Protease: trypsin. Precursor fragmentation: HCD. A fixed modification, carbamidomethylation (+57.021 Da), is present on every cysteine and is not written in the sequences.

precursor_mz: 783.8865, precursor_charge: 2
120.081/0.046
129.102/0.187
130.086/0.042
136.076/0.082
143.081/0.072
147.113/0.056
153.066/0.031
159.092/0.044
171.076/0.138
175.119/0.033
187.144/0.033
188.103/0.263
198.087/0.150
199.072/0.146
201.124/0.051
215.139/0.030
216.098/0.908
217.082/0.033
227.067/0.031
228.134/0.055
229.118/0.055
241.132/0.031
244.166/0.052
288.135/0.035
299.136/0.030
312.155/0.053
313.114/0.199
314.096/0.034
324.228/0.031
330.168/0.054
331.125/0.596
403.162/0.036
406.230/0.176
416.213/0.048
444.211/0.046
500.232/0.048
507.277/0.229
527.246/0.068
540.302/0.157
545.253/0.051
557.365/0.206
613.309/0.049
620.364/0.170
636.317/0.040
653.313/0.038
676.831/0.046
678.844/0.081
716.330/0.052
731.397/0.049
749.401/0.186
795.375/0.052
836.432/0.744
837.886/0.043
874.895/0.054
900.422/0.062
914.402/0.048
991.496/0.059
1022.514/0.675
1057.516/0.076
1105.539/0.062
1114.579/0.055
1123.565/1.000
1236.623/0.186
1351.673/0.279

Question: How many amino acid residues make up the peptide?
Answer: 14 residues long.

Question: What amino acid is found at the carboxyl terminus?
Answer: Lysine (K).

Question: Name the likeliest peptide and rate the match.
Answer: NTDITWSELTSTAK
P(correct): 99%

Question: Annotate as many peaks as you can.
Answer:
y1	147.113
y4	406.230
y5	507.277
y6	620.364
y7	749.401
y8	836.432
y9	1022.514
y10	1123.565
y12	1351.673
b2	216.098
b3	331.125
b4	444.211
b5	545.253
y1-H2O	129.102
y1-NH3	130.086
y2-NH3	201.124
y7-H2O	731.397
y10-H2O	1105.539
b2-H2O	198.087
b2-NH3	199.072
b3-H2O	313.114
b3-NH3	314.096
b5-H2O	527.246
a2	188.103
a4	416.213
internal IT-CO	187.144
internal IT	215.139
internal TD	217.082
internal DI	229.118
internal TW	288.135
internal TDI-H2O	312.155
internal TDI	330.168
internal WSE	403.162
imm(W)	159.092

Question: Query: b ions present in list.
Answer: b2, b3, b4 and b5.

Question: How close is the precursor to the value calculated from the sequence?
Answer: The error is +0.7 ppm relative to the theoretical m/z of 783.8859.

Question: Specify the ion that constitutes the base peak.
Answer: The identity of the m/z 1123.565 peak is y10: the last 10 residues (TWSELTSTAK), charge 1+.